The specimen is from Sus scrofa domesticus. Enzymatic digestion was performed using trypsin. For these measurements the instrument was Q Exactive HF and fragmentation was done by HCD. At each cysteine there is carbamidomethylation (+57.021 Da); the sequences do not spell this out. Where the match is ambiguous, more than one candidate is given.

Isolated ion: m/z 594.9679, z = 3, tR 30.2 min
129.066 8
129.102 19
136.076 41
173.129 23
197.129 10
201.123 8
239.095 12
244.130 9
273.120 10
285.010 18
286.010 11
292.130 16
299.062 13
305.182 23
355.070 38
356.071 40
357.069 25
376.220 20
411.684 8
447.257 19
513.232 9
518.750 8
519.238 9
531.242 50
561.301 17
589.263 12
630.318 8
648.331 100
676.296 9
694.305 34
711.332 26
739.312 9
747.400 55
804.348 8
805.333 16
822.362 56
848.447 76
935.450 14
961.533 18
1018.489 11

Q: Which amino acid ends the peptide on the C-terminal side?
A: That is lysine (K).

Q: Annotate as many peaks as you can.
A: 129.066 = internal AG | 129.102 = y1-H2O | 136.076 = imm. Y | 173.129 = internal TV-CO | 201.123 = internal TV | 244.130 = b2 | 273.120 = internal SNA | 292.130 = internal YQ | 305.182 = y3 | 376.220 = y4 | 411.684 = b7(2+) | 447.257 = y5 | 513.232 = b5-H2O | 518.750 = b9(2+) | 531.242 = b5 | 561.301 = y6 | 630.318 = y7-H2O | 648.331 = y7 | 676.296 = b6-H2O | 694.305 = b6 | 747.400 = y8 | 804.348 = b7-H2O | 805.333 = b7-NH3 | 822.362 = b7 | 848.447 = y9 | 935.450 = b8 | 961.533 = y10 | 1018.489 = b9-H2O

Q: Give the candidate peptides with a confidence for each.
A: KDTGEYQITVSNAAGTK - 99%

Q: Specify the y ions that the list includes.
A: y3, y4, y5, y6, y7, y8, y9 and y10.

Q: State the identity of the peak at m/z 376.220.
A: That peak, m/z 376.220, is y4: the last 4 residues (AGTK), charge 1+.